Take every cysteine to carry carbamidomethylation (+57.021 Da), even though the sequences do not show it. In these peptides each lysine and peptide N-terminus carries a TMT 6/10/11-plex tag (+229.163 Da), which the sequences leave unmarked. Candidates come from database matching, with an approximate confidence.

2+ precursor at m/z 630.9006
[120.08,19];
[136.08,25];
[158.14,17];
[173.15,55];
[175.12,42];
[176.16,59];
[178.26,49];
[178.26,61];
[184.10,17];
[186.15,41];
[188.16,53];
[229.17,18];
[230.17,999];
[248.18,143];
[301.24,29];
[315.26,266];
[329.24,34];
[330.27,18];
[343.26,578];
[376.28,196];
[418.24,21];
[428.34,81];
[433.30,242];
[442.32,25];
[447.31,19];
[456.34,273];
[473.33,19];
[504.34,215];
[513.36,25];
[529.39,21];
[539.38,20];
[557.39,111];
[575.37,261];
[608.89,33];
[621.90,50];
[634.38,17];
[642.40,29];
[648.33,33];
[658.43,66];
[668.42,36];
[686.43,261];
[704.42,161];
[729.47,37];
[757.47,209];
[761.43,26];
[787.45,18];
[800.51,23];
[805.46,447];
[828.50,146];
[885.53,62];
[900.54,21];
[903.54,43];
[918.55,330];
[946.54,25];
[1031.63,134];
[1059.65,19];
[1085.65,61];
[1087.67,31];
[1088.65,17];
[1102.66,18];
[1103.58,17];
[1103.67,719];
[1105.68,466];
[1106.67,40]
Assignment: LITEAAGK (99%)
Formula: C51[13C]8H103N11[15N]2O16
Monoisotopic mass: 1259.7855 Da
Precursor mass error: +0.9 ppm
Matched intensity: 67%
Bond coverage: 7 of 7
Neutral mass: 1259.787 Da
Interpreted peaks: {"376.28": "y1", "433.30": "y2", "504.34": "y3", "575.37": "y4", "704.42": "y5", "805.46": "y6", "918.55": "y7", "343.26": "b1", "456.34": "b2", "557.39": "b3", "686.43": "b4", "757.47": "b5", "828.50": "b6", "885.53": "b7", "787.45": "y6-H2O", "900.54": "y7-H2O", "539.38": "b3-H2O", "668.42": "b4-H2O", "315.26": "a1", "428.34": "a2", "529.39": "a3", "658.43": "a4", "729.47": "a5", "800.51": "a6", "621.90": "precursor-H2O++", "230.17": "whole tag"}

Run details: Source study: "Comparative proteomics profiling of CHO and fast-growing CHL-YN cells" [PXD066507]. Species: Cricetulus griseus. Proteins were subjected to digestion with trypsin. Instrument used: Orbitrap Fusion Lumos. Fragmentation used: HCD.